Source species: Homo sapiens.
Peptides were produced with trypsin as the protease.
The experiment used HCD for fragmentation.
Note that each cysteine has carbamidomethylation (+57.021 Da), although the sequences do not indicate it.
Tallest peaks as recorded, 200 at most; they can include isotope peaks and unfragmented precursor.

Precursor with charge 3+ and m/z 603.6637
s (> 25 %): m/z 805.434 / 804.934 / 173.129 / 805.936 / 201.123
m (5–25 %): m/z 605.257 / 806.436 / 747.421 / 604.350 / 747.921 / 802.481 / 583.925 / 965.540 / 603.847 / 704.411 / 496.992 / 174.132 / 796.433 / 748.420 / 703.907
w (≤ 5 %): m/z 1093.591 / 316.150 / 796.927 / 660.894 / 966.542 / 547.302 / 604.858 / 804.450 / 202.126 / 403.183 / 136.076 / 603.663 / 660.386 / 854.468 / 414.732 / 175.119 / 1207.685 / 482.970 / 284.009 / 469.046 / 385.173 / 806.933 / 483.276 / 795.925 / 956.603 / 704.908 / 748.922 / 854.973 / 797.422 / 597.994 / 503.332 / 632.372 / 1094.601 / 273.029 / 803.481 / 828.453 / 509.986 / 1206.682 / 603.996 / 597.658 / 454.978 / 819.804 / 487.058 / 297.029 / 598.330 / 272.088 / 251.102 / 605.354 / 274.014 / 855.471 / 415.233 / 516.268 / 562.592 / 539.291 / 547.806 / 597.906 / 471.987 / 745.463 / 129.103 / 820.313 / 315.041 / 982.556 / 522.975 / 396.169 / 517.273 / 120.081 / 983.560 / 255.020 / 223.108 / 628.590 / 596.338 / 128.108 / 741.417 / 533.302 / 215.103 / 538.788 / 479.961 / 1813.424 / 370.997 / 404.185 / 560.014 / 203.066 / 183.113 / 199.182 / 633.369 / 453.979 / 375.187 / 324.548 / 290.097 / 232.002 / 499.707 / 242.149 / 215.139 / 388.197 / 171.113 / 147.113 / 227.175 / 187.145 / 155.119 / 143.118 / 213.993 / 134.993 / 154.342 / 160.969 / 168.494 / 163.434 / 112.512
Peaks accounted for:
- y1 +R, 175.12
- y4 +SLK, 503.33
- y5 +E, 632.37
- y6 +L, 745.46
- y7 +G, 802.48
- y8 +Y, 965.54
- y8^2+, 483.28
- y9 +Q, 1093.59
- y9^2+, 547.30
- y10 +L, 1206.68
- y11^2+ +I, 660.39
- y12^2+ +S, 703.91
- y13^2+ +S, 747.42
- y14^2+ +N[Deamidated], 804.93
- y15^2+ +V, 854.47
- b2 +TV, 201.12
- b3 +N[Deamidated], 316.15
- b4 +S, 403.18
- y9-17^2+, 538.79
- y14-18^2+, 795.93
- b2-18, 183.11
- b4-18, 385.17
- a2, 173.13
- a4, 375.19
- precursor-18^3+, 597.66
- precursor-17^3+, 597.99
- precursor^3+, 603.66
- internal GL-28, 143.12
- internal GL, 171.11
- internal IL-28, 199.18
- internal N[Deamidated]S, 203.07
- internal VN[Deamidated], 215.10
- internal IL, 227.18
- internal LQ, 242.15
- internal N[Deamidated]SS-18, 272.09
- internal N[Deamidated]SS, 290.10
- immonium Y, 136.08
- a2 M+1, 174.13
- b2 M+1, 202.13
- b4 M+1, 404.19
- y9^2+ M+1, 547.81
- precursor-17^3+ M+1, 598.33
- precursor^3+ M+1, 604.00
- y11^2+ M+1, 660.89
- y12^2+ M+1, 704.41
- y12^2+ M+2, 704.91
- y13^2+ M+1, 747.92
- y13^2+ M+2, 748.42
- y13^2+ M+3, 748.92
- y7 M+1, 803.48
- y14^2+ M+1, 805.43
- y14^2+ M+2, 805.94
- y14^2+ M+3, 806.44
- y15^2+ M+1, 854.97
- y15^2+ M+2, 855.47
- y8 M+1, 966.54
- y9 M+1, 1094.60
ID: TVN[Deamidated]SSILQYGLESLKR
Certainty: confident
Modified residues: deamidation on N3 | Formula: C79H133N21O27 | Calculated monoisotopic mass: 1807.9680 Da | Share of listed intensity explained: 78% | Backbone bonds with an ion: 13 of 15 | Source protein: Interleukin-31 receptor subunit alpha (IL31RA, Q8NI17) | Species: Homo sapiens | Precursor neutral mass: 1807.969 Da | Residues the ladder does not order: S13-K15